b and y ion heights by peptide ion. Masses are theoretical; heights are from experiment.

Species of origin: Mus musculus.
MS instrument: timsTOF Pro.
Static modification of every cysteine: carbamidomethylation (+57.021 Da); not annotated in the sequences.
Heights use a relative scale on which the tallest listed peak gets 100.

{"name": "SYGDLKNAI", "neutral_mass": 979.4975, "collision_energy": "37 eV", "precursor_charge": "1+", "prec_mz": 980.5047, "ions": [[423.1510, 60, "b4+"], [445.2769, 100, "y4+"], [536.2351, 26, "b5+"], [664.3301, 75, "b6+"], [778.3730, 71, "b7+"], [849.4101, 74, "b8+"]]}

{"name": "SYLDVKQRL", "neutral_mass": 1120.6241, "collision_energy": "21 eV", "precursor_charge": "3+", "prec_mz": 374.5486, "ions": [[322.2161, 37, "y5++"], [364.1867, 12, "b3+"], [379.7296, 72, "y6++"], [416.2616, 54, "y3+"], [436.2716, 100, "y7++"], [479.2137, 8, "b4+"], [517.8033, 47, "y8++"], [544.3566, 99, "y4+"], [643.4250, 31, "y5+"], [758.4519, 65, "y6+"], [871.5359, 24, "y7+"]]}

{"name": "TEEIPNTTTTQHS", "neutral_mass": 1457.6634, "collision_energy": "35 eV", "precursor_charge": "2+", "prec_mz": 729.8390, "ions": [[360.1401, 100, "b3+"], [473.2242, 60, "b4+"], [573.2627, 26, "y5+"], [674.3104, 67, "y6+"], [684.3199, 84, "b6+"], [775.3581, 43, "y7+"], [889.4010, 59, "y8+"], [986.4538, 96, "y9+"], [987.4630, 42, "b9+"], [1099.5378, 20, "y10+"]]}

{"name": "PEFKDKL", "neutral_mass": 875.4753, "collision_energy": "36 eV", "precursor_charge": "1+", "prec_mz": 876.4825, "ions": [[374.1711, 76, "b3+"], [502.2660, 100, "b4+"], [503.3188, 72, "y4+"], [617.2930, 63, "b5+"], [650.3872, 59, "y5+"], [745.3879, 76, "b6+"], [779.4298, 92, "y6+"]]}

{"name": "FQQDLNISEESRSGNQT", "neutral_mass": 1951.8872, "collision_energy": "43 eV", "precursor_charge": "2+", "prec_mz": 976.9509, "ions": [[404.1928, 45, "b3+"], [506.2205, 41, "y5+"], [519.2198, 16, "b4+"], [632.3038, 46, "b5+"], [662.3217, 54, "y6+"], [746.3468, 45, "b6+"], [749.3536, 87, "y7+"], [859.4308, 100, "b7+"], [878.3962, 19, "y8+"], [946.4629, 46, "b8+"], [1007.4388, 42, "y9+"], [1075.5055, 18, "b9+"], [1094.4708, 54, "y10+"]]}

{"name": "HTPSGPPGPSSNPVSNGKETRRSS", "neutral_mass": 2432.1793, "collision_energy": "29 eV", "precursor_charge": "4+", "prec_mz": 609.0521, "ions": [[366.1772, 74, "b8++"], [458.2196, 100, "b10++"], [480.2201, 66, "b5+"], [501.7356, 81, "b11++"], [558.7571, 69, "b12++"], [577.2729, 22, "b6+"], [610.8207, 83, "y11++"], [659.3471, 75, "y12++"], [731.3471, 74, "b8+"], [759.8846, 39, "y14++"], [851.9270, 58, "y16++"], [880.4377, 87, "y17++"], [915.4319, 25, "b10+"], [928.9641, 94, "y18++"]]}

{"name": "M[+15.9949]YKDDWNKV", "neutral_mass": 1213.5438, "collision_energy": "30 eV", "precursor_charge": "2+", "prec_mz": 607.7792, "ions": [[311.1060, 90, "b2+"], [360.2242, 63, "y3+"], [439.2010, 27, "b3+"], [546.3035, 44, "y4+"], [554.2279, 77, "b4+"], [661.3304, 80, "y5+"], [669.2549, 76, "b5+"], [776.3574, 24, "y6+"], [855.3342, 100, "b6+"], [904.4523, 62, "y7+"], [969.3771, 63, "b7+"], [1067.5156, 11, "y8+"]]}

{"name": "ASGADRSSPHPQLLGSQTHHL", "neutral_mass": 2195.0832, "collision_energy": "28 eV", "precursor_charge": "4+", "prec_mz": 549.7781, "ions": [[402.1619, 37, "b5+"], [406.2197, 45, "y3+"], [483.7230, 51, "b10++"], [507.2674, 31, "y4+"], [596.2787, 16, "b12++"], [615.8331, 41, "y11++"], [635.3260, 34, "y5+"], [652.8207, 100, "b13++"], [709.3628, 90, "b14++"], [722.3580, 14, "y6+"], [732.3271, 33, "b8+"], [737.8735, 93, "b15++"], [779.3795, 22, "y7+"], [781.3895, 34, "b16++"], [829.3799, 47, "b9+"], [845.4188, 44, "b17++"], [892.4636, 34, "y8+"], [964.4721, 40, "b19++"], [966.4388, 40, "b10+"]]}

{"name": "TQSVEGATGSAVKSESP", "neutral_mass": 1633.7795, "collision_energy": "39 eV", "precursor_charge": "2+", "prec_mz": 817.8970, "ions": [[317.1456, 58, "b3+"], [332.1452, 49, "y3+"], [545.2566, 49, "b5+"], [547.2722, 61, "y5+"], [602.2780, 26, "b6+"], [673.3151, 60, "b7+"], [774.3629, 100, "b8+"], [804.4098, 46, "y8+"], [861.4312, 73, "y9+"], [918.4163, 36, "b10+"], [962.4789, 53, "y10+"], [1033.5160, 43, "y11+"], [1088.5219, 13, "b12+"], [1090.5375, 71, "y12+"]]}

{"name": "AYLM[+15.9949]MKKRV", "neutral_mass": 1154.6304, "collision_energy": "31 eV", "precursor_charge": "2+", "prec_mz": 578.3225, "ions": [[402.2823, 70, "y3+"], [495.2272, 87, "b4+"], [530.3773, 91, "y4+"], [626.2676, 32, "b5+"], [661.4178, 59, "y5+"], [808.4532, 100, "y6+"], [921.5372, 68, "y7+"], [1084.6006, 64, "y8+"]]}